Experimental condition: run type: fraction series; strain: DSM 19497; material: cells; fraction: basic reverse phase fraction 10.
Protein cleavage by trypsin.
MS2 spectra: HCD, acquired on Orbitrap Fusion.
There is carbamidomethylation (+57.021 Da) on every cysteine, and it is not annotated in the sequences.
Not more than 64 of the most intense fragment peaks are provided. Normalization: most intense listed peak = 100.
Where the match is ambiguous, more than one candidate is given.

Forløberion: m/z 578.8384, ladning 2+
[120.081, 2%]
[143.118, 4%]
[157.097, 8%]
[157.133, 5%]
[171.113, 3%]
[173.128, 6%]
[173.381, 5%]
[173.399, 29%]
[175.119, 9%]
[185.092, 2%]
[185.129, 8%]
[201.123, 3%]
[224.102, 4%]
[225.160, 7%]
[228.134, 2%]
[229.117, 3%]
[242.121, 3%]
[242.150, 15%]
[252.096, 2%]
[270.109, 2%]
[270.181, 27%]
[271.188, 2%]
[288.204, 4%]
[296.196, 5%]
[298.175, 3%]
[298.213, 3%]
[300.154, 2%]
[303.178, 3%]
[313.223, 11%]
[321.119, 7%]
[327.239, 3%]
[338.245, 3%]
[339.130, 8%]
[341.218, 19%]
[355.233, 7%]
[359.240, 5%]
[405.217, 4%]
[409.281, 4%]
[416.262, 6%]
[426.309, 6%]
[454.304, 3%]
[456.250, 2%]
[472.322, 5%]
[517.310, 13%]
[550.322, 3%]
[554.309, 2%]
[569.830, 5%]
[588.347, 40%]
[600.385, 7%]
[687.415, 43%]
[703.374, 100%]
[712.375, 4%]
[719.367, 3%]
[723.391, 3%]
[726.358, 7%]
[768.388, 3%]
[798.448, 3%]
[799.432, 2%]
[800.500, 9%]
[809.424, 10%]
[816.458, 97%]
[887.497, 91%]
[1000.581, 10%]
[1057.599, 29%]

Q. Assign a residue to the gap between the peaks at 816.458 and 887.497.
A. A difference of 71.039 is observed; it matches alanine (A), residue mass 71.037.

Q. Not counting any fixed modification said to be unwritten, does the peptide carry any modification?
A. No modification to report.

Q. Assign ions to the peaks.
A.
143.118,int GL-CO
157.097,b2
157.133,int LA-CO
171.113,int GL
175.119,y1
185.129,int LA
201.123,int LD-CO
229.117,int LD
242.150,int IQ
270.181,b3
298.213,int LAL
300.154,int ALD
303.178,y2
313.223,a4
341.218,b4
355.233,int GLAL
416.262,y3
426.309,a5
454.304,b5
517.310,y4
569.830,p-H2O²⁺
588.347,y5
703.374,y6
798.448,y7-H2O
799.432,y7-NH3
816.458,y7
887.497,y8
1000.581,y9
1057.599,y10

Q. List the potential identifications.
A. VGLALDATIQR - 0.99

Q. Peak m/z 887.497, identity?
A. m/z 887.497 is identified as y8, representing the last 8 residues (ALDATIQR), charge 1+.

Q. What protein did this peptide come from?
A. Aspartyl/glutamyl-tRNA(Asn/Gln) amidotransferase subunit B (gatB, A0A0D8FYL8), residues 72 to 82.